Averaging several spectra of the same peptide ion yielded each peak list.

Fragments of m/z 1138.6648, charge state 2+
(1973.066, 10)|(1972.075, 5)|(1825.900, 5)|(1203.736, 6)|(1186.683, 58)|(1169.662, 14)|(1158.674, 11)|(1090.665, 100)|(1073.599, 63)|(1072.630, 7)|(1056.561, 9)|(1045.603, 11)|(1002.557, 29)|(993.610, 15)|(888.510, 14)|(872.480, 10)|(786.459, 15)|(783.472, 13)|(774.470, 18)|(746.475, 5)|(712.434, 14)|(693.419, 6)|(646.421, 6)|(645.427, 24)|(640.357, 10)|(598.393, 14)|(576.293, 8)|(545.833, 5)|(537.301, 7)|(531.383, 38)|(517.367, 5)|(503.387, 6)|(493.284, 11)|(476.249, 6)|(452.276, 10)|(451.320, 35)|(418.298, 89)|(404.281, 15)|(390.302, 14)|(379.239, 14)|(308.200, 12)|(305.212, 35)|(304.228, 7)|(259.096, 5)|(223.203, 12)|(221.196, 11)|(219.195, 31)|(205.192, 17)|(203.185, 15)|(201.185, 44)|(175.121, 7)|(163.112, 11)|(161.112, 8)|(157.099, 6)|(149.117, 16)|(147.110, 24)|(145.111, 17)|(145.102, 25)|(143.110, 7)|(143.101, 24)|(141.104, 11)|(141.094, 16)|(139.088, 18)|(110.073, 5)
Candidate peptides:
#1 (+304.21)-LLNENNALPPLANFK(+304.21) 99%
Mods: an iTRAQ 8-plex tag on the N-terminus and an iTRAQ 8-plex tag on K15; Explained intensity: 61%; Taxon: Escherichia coli
Peak labels: y(7) at 1090.665, b(1) at 418.298, b(7) at 1073.599, b(8) at 1186.683, b(2) at 531.383, tag ion at 305.212, y(1) at 451.320, b(6) at 1002.557, b(3) at 645.427, b(4) at 774.470, y(6) at 993.610, y(2) at 598.393, b(5) at 888.510, b(8)-NH3 at 1169.662, y(3) at 712.434, internal-ALPP at 379.239, a(1) at 390.302, y(4) at 783.472, internal-LPP at 308.200, internal-PPLAN at 493.284, a(8) at 1158.674, a(7) at 1045.603, internal-PPLANF at 640.357, b(7)-NH3 at 1056.561, y(8) at 1203.736, b(3) 13C at 646.421, a(2) at 503.387, a(4) at 746.475, y(7)(2+) at 545.833

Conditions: Biological source: Escherichia coli. Fragment ions were generated by HCD.